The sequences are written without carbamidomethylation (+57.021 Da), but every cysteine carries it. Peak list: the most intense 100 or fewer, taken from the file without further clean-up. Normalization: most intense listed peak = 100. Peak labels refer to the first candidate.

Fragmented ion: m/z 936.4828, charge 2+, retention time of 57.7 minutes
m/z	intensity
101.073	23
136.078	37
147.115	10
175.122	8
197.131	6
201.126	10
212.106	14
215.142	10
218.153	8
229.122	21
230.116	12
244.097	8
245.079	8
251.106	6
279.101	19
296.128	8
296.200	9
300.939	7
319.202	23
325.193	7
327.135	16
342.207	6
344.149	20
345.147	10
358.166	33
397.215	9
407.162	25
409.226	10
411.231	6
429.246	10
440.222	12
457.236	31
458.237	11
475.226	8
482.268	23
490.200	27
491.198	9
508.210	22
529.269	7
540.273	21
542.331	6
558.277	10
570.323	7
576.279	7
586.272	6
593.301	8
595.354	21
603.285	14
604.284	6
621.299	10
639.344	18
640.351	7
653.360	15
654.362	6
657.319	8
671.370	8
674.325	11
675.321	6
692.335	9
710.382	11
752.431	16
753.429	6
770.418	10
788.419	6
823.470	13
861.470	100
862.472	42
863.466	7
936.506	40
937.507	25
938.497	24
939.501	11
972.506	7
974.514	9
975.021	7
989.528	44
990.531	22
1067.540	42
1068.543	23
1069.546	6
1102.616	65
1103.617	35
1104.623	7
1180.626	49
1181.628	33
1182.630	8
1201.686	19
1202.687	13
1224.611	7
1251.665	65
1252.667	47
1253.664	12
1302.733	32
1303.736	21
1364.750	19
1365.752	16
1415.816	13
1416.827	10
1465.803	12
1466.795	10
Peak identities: 1251.665 y11, 1180.626 y10, 1252.667 y11 isotope, 1067.540 y9, 136.078 imm Y, 1181.628 y10 isotope, 490.200 b4-H2O, 407.162 b3, 938.497 y8, 319.202 y3, 101.073 imm Q, 482.268 y4, 1068.543 y9 isotope, 508.210 b4, 595.354 y5, 344.149 internal DLD, 279.101 b2, 1364.750 y12, 327.135 internal DQT-H2O, 1365.752 y12 isotope, 603.285 b5-H2O, 823.470 y7, 1253.664 y11 2nd isotope, 1465.803 y13, 939.501 y8 isotope, 674.325 b6-H2O, 710.382 y6, 345.147 internal DQT, 201.126 y2-NH3, 1466.795 y13 isotope, 621.299 b5, 147.115 y1, 692.335 b6, 218.153 y2, 593.301 a5, 1182.630 y10 2nd isotope, 251.106 a2, 604.284 b5-H2O isotope, 342.207 internal LDL, 1069.546 y9 2nd isotope
Suggested sequence: YDQTLALEDLDLYTAK (confidence 0.99)
Theoretical neutral mass: 1870.9200 Da
Error: +16.6 ppm
Intensity explained: 45%
Bonds covered: 14 of 15
Taxon: Brochothrix thermosphacta
Neutral mass: 1870.951 Da
Apparently also in the isolation window: LDEVLTVLQPQNIYAR/2 at m/z 936.52, with 175.122 y1, 229.122 b2, 358.166 b3, 409.226 y3, 457.236 b4, 570.323 b5, 671.370 b6, 861.470 y7, 989.528 y8, 1102.616 y9, 1201.686 y10, 1302.733 y11, 1415.816 y12

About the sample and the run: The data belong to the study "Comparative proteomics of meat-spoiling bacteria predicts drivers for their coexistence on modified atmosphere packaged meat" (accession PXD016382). Recorded for this sample: material: bacterial cells; medium: meat simulation medium; time: exponential growth phase. Protein digestion was performed with trypsin. The fragmentation method was HCD, and the measurements were made on Q Exactive HF-X.